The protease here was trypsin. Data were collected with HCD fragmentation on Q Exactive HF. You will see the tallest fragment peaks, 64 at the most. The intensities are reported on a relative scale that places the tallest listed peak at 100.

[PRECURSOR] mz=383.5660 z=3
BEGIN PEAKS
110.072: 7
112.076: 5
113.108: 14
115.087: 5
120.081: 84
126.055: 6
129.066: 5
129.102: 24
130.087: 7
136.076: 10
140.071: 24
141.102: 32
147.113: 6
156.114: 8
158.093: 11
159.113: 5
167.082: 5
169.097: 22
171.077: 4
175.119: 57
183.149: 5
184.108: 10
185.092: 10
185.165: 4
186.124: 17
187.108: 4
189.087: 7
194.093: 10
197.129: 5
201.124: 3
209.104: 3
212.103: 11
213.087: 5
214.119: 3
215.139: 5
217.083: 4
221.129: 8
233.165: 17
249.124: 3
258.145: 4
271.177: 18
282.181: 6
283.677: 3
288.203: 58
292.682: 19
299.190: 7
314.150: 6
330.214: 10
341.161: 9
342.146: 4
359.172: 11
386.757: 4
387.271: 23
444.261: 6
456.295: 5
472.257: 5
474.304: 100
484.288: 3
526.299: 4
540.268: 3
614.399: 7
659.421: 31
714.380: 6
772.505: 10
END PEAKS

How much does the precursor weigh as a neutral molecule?
Mass (neutral) 1147.676 Da, computed as (m/z − 1.00728) × 3.

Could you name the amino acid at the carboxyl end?
Residue: arginine (R).

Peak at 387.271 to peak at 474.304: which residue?
They sit 87.033 apart, and that matches serine (S) (residue mass 87.032).

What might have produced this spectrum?
1. QTFIK[Carbamidomethyl]SVIR [high]

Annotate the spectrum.
120.081 -> F immonium, 158.093 -> y1-NH3, 159.113 -> int SV-CO, 169.097 -> int SV-H2O, 175.119 -> y1, 187.108 -> int SV, 212.103 -> b2-H2O, 213.087 -> b2-NH3, 221.129 -> int TF-CO, 249.124 -> int TF, 271.177 -> y2-NH3, 288.203 -> y2, 330.214 -> y5^2, 359.172 -> b3-H2O, 386.757 -> y6^2, 387.271 -> y3, 456.295 -> y4-H2O, 472.257 -> b4-H2O, 474.304 -> y4, 659.421 -> y5, 772.505 -> y6